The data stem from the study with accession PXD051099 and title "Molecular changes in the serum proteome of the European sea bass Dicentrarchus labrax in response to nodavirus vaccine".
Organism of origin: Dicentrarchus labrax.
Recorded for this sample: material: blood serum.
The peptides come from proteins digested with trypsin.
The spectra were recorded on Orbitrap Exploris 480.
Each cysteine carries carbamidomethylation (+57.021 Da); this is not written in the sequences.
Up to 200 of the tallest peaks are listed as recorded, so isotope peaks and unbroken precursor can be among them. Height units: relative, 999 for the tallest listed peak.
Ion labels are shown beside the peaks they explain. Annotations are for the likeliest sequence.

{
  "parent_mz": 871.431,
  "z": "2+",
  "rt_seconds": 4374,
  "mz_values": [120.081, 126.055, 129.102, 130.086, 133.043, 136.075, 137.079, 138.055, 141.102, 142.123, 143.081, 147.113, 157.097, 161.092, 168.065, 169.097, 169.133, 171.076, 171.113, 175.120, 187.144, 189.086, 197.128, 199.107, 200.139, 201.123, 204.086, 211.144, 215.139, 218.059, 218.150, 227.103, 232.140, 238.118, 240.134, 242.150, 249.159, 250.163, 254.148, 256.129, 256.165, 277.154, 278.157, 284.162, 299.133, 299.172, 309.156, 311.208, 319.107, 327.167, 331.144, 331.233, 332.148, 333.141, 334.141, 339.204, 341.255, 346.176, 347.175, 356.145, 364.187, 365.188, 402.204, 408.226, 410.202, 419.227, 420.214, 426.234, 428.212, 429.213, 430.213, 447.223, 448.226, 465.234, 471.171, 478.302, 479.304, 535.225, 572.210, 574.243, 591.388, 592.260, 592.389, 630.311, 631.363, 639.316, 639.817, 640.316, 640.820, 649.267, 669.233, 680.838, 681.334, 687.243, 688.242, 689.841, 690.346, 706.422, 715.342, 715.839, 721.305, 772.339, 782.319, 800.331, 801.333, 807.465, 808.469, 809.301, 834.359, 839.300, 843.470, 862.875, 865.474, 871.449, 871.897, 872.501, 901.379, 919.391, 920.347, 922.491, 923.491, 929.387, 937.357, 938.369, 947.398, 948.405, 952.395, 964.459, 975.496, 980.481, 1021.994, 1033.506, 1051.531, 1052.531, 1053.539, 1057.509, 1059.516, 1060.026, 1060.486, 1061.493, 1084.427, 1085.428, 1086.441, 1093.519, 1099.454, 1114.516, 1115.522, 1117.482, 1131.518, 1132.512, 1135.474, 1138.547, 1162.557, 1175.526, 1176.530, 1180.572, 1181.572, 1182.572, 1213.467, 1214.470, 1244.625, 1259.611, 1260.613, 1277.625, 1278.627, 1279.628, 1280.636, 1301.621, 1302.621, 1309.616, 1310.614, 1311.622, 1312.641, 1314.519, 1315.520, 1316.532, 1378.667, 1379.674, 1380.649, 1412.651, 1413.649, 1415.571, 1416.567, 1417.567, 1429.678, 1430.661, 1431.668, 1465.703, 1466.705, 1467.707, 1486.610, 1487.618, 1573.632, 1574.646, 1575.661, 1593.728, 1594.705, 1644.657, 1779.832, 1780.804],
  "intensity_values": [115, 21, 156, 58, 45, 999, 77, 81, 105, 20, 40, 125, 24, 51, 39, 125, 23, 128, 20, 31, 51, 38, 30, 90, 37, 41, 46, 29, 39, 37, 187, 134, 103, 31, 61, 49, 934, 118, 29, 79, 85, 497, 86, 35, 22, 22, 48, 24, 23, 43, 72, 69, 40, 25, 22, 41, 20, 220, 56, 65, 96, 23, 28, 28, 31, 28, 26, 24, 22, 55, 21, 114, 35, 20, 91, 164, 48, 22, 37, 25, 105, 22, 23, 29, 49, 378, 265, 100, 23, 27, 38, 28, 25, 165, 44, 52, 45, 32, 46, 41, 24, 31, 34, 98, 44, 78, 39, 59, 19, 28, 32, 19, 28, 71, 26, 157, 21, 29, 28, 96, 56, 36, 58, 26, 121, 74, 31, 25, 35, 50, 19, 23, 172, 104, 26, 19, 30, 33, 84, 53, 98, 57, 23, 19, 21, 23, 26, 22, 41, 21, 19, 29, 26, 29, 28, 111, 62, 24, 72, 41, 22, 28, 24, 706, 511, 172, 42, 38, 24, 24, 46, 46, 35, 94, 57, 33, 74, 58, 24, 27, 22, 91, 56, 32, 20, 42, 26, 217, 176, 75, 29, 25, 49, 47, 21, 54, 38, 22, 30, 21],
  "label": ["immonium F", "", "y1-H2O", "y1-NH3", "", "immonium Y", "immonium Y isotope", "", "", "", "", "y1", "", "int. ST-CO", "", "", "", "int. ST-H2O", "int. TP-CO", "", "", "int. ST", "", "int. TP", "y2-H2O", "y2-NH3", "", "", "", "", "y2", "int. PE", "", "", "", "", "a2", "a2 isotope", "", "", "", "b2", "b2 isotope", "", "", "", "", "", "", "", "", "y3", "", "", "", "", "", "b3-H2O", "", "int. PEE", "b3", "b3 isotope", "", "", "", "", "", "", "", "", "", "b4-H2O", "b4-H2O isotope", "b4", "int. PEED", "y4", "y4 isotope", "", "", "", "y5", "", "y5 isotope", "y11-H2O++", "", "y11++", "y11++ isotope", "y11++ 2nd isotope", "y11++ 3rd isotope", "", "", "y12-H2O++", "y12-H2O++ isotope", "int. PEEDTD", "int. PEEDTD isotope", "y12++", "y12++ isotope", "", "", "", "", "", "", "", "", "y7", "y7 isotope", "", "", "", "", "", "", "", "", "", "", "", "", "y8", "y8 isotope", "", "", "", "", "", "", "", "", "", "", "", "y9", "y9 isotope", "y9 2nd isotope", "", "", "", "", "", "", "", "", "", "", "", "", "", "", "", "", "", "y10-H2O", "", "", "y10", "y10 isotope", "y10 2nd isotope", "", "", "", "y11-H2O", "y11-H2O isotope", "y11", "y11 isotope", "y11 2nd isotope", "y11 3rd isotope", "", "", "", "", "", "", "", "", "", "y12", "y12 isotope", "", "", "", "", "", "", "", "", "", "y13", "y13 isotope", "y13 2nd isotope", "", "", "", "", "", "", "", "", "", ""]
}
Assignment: YLSTPEEDTDIFIAK
Probability correct: 99%
PTMs: none
Elemental formula: C79H120N16O28
Bonds covered: 12 of 14
Taxon: Dicentrarchus labrax
Precursor neutral mass: 1740.847 Da